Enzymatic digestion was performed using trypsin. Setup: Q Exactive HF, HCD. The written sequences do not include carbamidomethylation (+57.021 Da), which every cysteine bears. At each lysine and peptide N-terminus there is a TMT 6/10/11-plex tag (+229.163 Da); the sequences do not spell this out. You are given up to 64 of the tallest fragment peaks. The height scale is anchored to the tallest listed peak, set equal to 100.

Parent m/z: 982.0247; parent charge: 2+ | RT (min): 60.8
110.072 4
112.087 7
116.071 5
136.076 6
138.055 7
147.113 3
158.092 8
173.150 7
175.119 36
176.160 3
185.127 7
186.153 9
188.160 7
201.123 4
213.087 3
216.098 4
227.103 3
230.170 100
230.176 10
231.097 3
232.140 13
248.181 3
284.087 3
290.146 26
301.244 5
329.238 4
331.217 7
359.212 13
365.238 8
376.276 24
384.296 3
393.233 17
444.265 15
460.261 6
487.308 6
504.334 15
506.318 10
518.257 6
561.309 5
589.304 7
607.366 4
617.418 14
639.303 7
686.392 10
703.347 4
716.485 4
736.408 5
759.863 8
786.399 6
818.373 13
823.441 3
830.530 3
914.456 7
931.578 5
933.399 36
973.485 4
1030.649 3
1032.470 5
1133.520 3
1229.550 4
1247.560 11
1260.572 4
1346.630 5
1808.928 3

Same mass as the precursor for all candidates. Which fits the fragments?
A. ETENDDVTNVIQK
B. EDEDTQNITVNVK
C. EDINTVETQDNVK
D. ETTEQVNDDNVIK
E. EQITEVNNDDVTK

Answer: A, ETENDDVTNVIQK. b and y ions matched to peaks: 17 for A, 2 for B, 2 for C, 4 for D and 2 for E.

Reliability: near certain
Peaks accounted for: 230.170 = cleaved tag; 933.399 = b6; 376.276 = y1; 504.334 = y2; 617.418 = y3; 818.373 = b5; 359.212 = b1; 1247.560 = b9; 589.304 = b3; 331.217 = a1; 487.308 = y2-NH3; 460.261 = b2; 931.578 = y6; 1346.630 = b10; 1032.470 = b7; 561.309 = a3; 703.347 = b4; 1229.550 = b9-H2O; 716.485 = y4; 830.530 = y5; 1133.520 = b8; 1030.649 = y7
Probable second peptide in the scan: YLTESYGTGQDIDDR (2+, m/z 981.47): 175.119 = y1; 290.146 = y2; 506.318 = b2; 518.257 = y4; 607.366 = b3; 736.408 = b4; 823.441 = b5